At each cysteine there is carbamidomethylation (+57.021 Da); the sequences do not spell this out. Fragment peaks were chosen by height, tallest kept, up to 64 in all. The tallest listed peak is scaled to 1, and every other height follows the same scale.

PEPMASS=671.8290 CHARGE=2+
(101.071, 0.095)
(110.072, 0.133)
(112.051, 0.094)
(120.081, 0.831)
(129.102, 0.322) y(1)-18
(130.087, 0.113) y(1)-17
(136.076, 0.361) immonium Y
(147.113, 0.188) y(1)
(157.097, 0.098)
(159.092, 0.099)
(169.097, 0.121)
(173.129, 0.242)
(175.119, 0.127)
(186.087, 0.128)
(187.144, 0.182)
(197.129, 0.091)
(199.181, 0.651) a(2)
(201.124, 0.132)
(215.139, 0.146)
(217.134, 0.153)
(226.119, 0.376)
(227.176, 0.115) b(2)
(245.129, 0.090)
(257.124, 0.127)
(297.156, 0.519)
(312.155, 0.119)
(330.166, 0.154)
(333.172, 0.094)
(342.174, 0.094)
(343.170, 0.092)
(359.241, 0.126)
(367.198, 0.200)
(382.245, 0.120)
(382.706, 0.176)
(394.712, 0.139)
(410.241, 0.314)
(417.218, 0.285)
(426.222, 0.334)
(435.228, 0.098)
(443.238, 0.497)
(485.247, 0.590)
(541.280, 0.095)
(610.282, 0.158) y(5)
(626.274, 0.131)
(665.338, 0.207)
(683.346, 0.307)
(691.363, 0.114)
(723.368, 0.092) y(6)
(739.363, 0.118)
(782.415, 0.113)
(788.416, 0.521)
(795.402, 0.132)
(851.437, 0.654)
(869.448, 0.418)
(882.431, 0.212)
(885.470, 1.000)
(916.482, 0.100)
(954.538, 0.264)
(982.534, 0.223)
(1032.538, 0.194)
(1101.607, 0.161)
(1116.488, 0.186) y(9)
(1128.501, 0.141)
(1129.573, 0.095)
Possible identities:
1. LIDDYLGNYEK 70%
Observed mass: 1341.643 Da

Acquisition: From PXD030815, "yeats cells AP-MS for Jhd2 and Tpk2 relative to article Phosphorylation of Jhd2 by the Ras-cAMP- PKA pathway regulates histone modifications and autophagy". Derived from Saccharomyces cerevisiae. Yeast grown in YPD to OD600 1.0; bead-beater lysis; anti-FLAG or IgG bead pull-down of tagged bait; on-bead reduction, alkylation, trypsin digestion; C18 desalting; nanoLC (PepMap C18, 70 min gradient) on Q Exactive HF, DDA; Proteome Discoverer search with phosphosites. The protease used was trypsin. Spectra were acquired by HCD fragmentation; the instrument was Q Exactive HF.